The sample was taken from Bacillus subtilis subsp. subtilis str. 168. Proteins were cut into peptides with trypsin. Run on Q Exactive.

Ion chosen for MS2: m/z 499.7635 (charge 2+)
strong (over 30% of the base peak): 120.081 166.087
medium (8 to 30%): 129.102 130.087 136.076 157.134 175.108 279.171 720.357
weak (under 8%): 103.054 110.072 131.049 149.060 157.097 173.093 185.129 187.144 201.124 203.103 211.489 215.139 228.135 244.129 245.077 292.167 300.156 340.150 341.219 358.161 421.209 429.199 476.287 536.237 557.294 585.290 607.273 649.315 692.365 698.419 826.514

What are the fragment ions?
y1: 166.09
y2: 279.17
b2: 292.17
b3: 421.21
b4: 536.24
b5: 649.32
b6: 720.36
a6: 692.37
IA-CO internal: 157.13
IA internal: 185.13
ED internal: 245.08
DIA internal: 300.16
EDI-H2O internal: 340.15
EDI internal: 358.16
EDIA internal: 429.20
Imm-F: 120.08
Imm-Y: 136.08

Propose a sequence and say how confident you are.
YKEDIALF
Match probability: 99%

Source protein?
Aryl-phospho-beta-D-glucosidase BglA (bglA, P42973), residues 69 to 76 (shared; other genes: 1).

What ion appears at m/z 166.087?
m/z: 166.087 | Ion: y1 | Description: the last residue (F), charge 1+

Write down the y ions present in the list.
y1 and y2.

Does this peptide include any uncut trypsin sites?
Yes: after K2 (1 in all).